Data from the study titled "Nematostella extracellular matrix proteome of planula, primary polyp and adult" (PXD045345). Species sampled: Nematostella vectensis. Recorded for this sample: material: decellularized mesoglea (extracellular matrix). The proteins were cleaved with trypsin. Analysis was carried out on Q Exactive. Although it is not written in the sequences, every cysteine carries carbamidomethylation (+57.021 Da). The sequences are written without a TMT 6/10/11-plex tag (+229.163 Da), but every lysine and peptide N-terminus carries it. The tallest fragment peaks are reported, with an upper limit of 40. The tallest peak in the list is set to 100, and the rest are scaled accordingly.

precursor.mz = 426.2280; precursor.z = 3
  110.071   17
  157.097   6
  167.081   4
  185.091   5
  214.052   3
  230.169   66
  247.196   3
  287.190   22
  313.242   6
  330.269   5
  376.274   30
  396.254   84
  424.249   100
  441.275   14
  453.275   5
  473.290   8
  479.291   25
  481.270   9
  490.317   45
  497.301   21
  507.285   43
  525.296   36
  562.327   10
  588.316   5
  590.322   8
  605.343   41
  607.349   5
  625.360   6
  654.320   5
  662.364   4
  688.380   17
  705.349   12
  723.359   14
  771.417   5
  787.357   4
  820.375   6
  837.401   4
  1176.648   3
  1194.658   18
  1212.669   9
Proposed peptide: GHTM(ox)DNK - 0.99
Elemental formula: C47[13C]8H91N13[15N]2O17S | Precursor mass error: -2.0 ppm | Explained intensity: 76% | Cleavages seen: 6 of 6 | From protein: Uncharacterized protein (NEMVEDRAFT_v1g216814, A7SSK6) | Species: Nematostella vectensis | Measured neutral mass: 1275.662 Da | Order not fixed by the main ion series: none
Ions assigned:
110.07	imm(H)
230.17	cleaved tag
287.19	b1
376.27	y1
396.25	a2
424.25	b2
473.29	y2-NH3
490.32	y2
497.30	a3
507.29	b3-H2O
525.30	b3
588.32	y3-NH3
605.34	y3
654.32	b4-H2O
688.38	y4-CH4SO
723.36	b5-CH4SO
787.36	b5
837.40	b6-CH4SO